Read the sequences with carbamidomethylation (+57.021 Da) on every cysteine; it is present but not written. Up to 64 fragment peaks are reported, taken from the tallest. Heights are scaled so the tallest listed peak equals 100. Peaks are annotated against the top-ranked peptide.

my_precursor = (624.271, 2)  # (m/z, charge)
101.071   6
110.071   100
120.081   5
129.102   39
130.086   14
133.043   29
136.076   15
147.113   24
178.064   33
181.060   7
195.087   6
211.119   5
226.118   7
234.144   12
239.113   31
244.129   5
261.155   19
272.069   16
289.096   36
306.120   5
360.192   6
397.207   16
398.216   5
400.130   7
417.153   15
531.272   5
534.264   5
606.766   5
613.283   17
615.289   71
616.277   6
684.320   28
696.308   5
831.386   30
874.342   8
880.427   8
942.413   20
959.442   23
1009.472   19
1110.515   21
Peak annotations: [(147.113, "y1"), (234.144, "y2"), (397.207, "y3"), (613.283, "y5"), (684.320, "y6"), (831.386, "y7"), (959.442, "y8"), (289.096, "b2"), (417.153, "b3"), (129.102, "y1-H2O"), (130.086, "y1-NH3"), (942.413, "y8-NH3"), (272.069, "b2-NH3"), (400.130, "b3-NH3"), (133.043, "a1"), (101.071, "immonium Q"), (120.081, "immonium F"), (136.076, "immonium Y")]
Proposed peptides:
- CQQFASEYSK - 0.99
Mods: only the fixed ones
Calculated monoisotopic mass: 1246.5288 Da
Matched intensity: 48%
Cleavages seen: 7 of 9
Observed mass: 1246.527 Da
Specificity: one end was not made by the enzyme
Order not fixed by the main ion series: C1-Q2, S6-E7

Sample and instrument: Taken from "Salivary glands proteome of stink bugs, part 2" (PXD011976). The material is from Nezara viridula. The sample: material: salivary glands; sex and stage: mature female; extract: soluble protein extract, trypsin digest. The digestion used trypsin. The spectra were recorded on Q Exactive Plus.